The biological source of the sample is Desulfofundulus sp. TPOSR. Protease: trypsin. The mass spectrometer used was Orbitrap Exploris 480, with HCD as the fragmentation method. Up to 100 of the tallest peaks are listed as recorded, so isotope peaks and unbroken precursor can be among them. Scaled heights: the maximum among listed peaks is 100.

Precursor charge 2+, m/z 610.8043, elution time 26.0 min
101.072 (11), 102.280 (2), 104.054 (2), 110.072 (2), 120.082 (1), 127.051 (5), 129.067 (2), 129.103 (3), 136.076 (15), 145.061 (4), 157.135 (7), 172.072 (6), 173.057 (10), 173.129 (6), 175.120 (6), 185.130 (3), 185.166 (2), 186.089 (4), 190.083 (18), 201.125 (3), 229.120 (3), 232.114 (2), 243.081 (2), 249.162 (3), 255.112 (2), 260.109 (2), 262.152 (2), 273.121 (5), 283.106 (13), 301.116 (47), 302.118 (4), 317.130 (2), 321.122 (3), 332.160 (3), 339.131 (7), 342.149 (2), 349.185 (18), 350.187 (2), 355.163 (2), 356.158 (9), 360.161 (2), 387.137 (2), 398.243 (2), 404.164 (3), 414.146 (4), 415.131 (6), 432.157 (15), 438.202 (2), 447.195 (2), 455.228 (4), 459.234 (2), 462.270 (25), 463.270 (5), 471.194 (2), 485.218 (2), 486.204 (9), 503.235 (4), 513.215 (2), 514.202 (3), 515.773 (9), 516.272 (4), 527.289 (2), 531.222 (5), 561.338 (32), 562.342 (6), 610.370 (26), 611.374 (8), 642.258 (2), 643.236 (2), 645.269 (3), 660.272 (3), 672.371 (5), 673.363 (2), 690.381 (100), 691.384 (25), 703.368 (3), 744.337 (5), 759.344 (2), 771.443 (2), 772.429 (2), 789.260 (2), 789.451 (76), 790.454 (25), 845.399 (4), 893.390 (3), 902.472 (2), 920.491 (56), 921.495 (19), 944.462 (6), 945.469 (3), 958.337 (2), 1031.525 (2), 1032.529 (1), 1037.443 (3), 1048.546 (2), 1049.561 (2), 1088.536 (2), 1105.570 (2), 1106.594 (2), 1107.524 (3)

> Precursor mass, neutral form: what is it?
1219.594 Da, obtained as 2 × (m/z − 1.00728).

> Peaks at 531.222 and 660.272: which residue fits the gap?
The observed gap, 129.050, agrees with the residue mass of glutamate (E), 129.043.

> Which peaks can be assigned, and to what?
101.072 imm Q; 104.054 imm M; 145.061 a_2; 173.057 b_2; 173.129 internal IS-CO; 175.120 y_1; 186.089 internal GQ; 201.125 internal IS; 229.120 internal VE; 232.114 internal QM-CO; 260.109 internal QM; 262.152 y_2; 273.121 a_3; 283.106 b_3-H2O; 301.116 b_3; 302.118 b_3 13C; 317.130 internal GQM; 332.160 y_3-NH3; 342.149 internal MVE-H2O; 349.185 y_3; 350.187 y_3 13C; 360.161 internal MVE; 404.164 a_4; 414.146 b_4-H2O; 415.131 b_4-NH3; 432.157 b_4; 462.270 y_4; 463.270 y_4 13C; 513.215 b_5-H2O; 514.202 b_5-NH3; 515.773 y_9-H2O++; 516.272 y_9-H2O++ 13C; 531.222 b_5; 561.338 y_5; 562.342 y_5 13C; 642.258 b_6-H2O; 643.236 b_6-NH3; 660.272 b_6; 672.371 y_6-H2O; 690.381 y_6; 691.384 y_6 13C; 759.344 b_7; 771.443 y_7-H2O; 772.429 y_7-NH3; 789.451 y_7; 790.454 y_7 13C; 920.491 y_8; 921.495 y_8 13C; 1031.525 y_9-NH3; 1032.529 y_9-NH3 13C; 1048.546 y_9; 1088.536 y_10-NH3; 1105.570 y_10

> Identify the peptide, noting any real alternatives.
{"N[+0.9840]GQMVEVISSR": "99%"}